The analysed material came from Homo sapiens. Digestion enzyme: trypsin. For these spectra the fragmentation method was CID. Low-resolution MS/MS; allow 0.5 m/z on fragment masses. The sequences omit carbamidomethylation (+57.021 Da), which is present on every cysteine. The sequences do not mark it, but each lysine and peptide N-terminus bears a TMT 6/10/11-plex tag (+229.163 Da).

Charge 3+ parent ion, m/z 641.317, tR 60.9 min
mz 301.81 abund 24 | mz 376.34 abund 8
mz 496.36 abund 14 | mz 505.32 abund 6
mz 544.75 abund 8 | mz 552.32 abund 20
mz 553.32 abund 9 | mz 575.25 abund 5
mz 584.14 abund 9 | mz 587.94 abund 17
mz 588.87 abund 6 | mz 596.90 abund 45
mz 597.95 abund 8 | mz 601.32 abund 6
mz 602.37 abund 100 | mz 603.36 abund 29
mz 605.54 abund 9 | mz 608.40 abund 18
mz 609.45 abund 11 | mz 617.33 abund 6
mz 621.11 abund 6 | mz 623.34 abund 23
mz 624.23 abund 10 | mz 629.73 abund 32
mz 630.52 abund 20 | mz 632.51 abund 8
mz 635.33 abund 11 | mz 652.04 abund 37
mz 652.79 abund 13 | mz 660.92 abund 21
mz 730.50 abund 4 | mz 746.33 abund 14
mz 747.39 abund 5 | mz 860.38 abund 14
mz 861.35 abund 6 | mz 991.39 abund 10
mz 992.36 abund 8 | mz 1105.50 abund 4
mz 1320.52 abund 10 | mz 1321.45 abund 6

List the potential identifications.
DSNAENMNSQPEK
Assignment confidence: 0.99
Also possible: none close

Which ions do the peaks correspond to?
602.37,y3
596.90,b9^2
652.04,b10-H2O^2
603.36,y3 13C
301.81,y3^2
660.92,b10^2
587.94,b9-H2O^2
746.33,b5
496.36,b7^2
860.38,b6
635.33,prec-H2O^3
991.39,b7
1320.52,b10
376.34,y1
992.36,b7 13C
617.33,b4
505.32,y2
1321.45,b10 13C
861.35,b6 13C
747.39,b5 13C
730.50,y4
1105.50,b8

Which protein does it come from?
Opioid growth factor receptor-like protein 1 (OGFRL1, Q5TC84), residues 397 to 409.